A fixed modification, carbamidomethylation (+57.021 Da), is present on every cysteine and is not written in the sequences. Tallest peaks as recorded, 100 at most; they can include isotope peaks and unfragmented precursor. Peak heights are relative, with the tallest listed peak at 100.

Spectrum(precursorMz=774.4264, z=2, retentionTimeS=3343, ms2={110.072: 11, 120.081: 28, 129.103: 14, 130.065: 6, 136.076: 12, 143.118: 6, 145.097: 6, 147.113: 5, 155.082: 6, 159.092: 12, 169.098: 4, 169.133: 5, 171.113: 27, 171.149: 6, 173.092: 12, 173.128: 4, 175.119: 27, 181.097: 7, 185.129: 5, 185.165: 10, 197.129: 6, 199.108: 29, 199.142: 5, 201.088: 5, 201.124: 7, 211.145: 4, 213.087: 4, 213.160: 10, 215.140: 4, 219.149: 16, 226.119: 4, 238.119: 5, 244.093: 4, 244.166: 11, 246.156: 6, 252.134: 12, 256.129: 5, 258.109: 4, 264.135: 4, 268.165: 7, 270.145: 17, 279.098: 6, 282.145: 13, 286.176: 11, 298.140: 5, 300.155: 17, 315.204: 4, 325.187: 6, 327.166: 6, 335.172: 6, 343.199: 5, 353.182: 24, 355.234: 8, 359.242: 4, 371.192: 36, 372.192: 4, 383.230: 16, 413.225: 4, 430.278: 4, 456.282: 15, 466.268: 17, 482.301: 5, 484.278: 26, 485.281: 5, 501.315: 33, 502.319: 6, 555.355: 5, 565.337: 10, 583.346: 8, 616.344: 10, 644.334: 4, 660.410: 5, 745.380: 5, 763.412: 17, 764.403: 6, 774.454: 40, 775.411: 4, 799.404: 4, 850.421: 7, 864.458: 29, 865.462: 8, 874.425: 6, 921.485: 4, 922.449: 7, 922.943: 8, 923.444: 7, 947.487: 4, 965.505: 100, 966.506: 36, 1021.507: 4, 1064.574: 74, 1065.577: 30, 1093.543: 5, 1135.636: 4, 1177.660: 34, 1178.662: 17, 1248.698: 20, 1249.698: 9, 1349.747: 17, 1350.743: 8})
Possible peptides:
1) TPTALVTTFDAALAR (99%)
Mods: none
Matched intensity: 74%
Backbone bonds with an ion: 13 of 14
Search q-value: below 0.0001
Protein's organism: Frankia alni
Stretches of unproven order: T1-P2
Ions assigned:
immonium F: 120.081
int. TA-CO: 145.097
int. TA-H2O: 155.082
a2: 171.113
int. TA: 173.092
int. VT-CO: 173.128
y1: 175.119
b2-H2O: 181.097
int. AL: 185.129
int. LV-CO: 185.165
b2: 199.108
int. VT: 201.124
int. LV: 213.160
y2: 246.156
int. PTA-H2O: 252.134
int. DAA: 258.109
int. TAL-H2O: 268.165
int. PTA: 270.145
b3-H2O: 282.145
int. TAL: 286.176
b3: 300.155
a4: 343.199
b4-H2O: 353.182
y3: 359.242
b4: 371.192
b4 iso1: 372.192
int. PTAL: 383.230
y4: 430.278
a5: 456.282
b5-H2O: 466.268
int. PTALV: 482.301
b5: 484.278
b5 iso1: 485.281
y5: 501.315
y5 iso1: 502.319
a6: 555.355
b6-H2O: 565.337
b6: 583.346
y6: 616.344
y7: 763.412
y8: 864.458
y8 iso1: 865.462
y9-H2O: 947.487
y9: 965.505
y9 iso1: 966.506
y10: 1064.574
y10 iso1: 1065.577
y11: 1177.660
y11 iso1: 1178.662
y12: 1248.698
y12 iso1: 1249.698
y13: 1349.747
y13 iso1: 1350.743

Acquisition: Organism of origin: Frankia alni ACN14a. The sample: strain: ACN14a. The sample was digested using trypsin. Spectrometer: Q Exactive.